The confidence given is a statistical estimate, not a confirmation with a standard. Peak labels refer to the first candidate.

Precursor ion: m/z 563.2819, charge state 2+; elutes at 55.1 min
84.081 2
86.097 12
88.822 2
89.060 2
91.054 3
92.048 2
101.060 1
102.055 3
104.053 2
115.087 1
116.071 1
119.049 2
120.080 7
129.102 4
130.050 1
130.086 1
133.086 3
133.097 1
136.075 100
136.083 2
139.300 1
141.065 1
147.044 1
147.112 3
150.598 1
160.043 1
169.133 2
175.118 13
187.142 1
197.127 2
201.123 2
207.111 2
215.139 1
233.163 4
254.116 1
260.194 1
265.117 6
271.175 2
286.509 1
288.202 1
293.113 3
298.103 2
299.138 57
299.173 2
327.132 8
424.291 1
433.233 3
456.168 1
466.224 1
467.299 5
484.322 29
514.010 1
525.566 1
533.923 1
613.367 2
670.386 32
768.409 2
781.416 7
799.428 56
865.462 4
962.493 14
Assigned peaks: y1 (175.118) | y2 (288.202) | y4 (484.322) | y5 (613.367) | y6 (670.386) | y7 (799.428) | y8 (962.493) | b2 (327.132) | y2-17 (271.175) | y4-17 (467.299) | y7-18 (781.416) | a2 (299.138) | PV-28 internal (169.133) | PV internal (197.127) | YE-28 internal (265.117) | YE internal (293.113) | Imm-L/I (86.097) | Imm-E (102.055) | Imm-Y (136.075)
Leading candidate: YYEGEPVIR - 0.99
Chemical formula: C52H76N12O16 | Calculated mass: 1124.5502 Da | Bonds covered: 7 of 8 | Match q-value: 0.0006 | Order taken from the database: P6-V7

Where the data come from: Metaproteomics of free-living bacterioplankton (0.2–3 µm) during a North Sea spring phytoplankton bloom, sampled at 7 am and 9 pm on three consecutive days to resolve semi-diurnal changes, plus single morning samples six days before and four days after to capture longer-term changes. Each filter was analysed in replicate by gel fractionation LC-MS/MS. Enzyme used for proteolysis: trypsin. Instrument = Q Exactive; fragmentation = HCD.